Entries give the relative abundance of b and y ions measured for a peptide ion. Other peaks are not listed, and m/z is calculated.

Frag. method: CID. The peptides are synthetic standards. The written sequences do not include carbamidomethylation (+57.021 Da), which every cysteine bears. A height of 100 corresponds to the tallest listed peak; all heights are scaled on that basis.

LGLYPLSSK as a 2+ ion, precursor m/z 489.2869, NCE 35
171.113; 8 = b2+
234.145; 2 = y2+
266.160; 1 = y5++
284.197; 23 = b3+
321.177; 5 = y3+
347.692; 1 = y6++
404.234; 19 = y7++
432.745; 2 = y8++
434.261; 2 = y4+
447.260; 23 = b4+
531.314; 100 = y5+
657.397; 3 = b6+
694.377; 67 = y6+
744.429; 2 = b7+
807.461; 27 = y7+
831.461; 1 = b8+
864.483; 23 = y8+

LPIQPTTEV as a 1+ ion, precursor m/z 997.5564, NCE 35
324.228; 2 = b3+
348.177; 4 = y3+
449.224; 1 = y4+
452.287; 44 = b4+
546.277; 100 = y5+
549.340; 2 = b5+
650.387; 11 = b6+
674.336; 21 = y6+
751.435; 17 = b7+
787.420; 2 = y7+
880.477; 53 = b8+
884.472; 17 = y8+

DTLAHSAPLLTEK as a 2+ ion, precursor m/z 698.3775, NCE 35
276.155; 2 = y2+
313.151; 2 = b6++
330.166; 8 = b3+
377.203; 17 = y3+
401.203; 10 = b4+
490.287; 10 = y4+
498.280; 66 = y9++
510.280; 17 = b10++
533.798; 22 = y10++
538.262; 34 = b5+
590.340; 22 = y11++
625.294; 19 = b6+
640.864; 56 = y12++
771.461; 36 = y7+
793.384; 2 = b8+
858.493; 100 = y8+
906.468; 8 = b9+
995.552; 71 = y9+
1019.552; 17 = b10+
1066.589; 19 = y10+
1120.600; 5 = b11+
1249.642; 8 = b12+

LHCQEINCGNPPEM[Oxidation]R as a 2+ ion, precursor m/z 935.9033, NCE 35
322.154; 3 = y2+
411.181; 4 = b3+
539.240; 2 = b4+
548.250; 5 = y4+
645.302; 92 = y5+
668.282; 7 = b5+
759.345; 4 = y6+
781.366; 15 = b6+
810.832; 5 = y13++
816.367; 10 = y7+
879.361; 10 = y14++
895.409; 24 = b7+
976.398; 12 = y8+
1055.440; 8 = b8+
1090.440; 17 = y9+
1112.461; 5 = b9+
1203.525; 10 = y10+
1226.504; 100 = b10+
1323.557; 7 = b11+
1332.567; 6 = y11+
1460.626; 5 = y12+
1549.652; 4 = b13+
1620.656; 13 = y13+
1696.688; 2 = b14+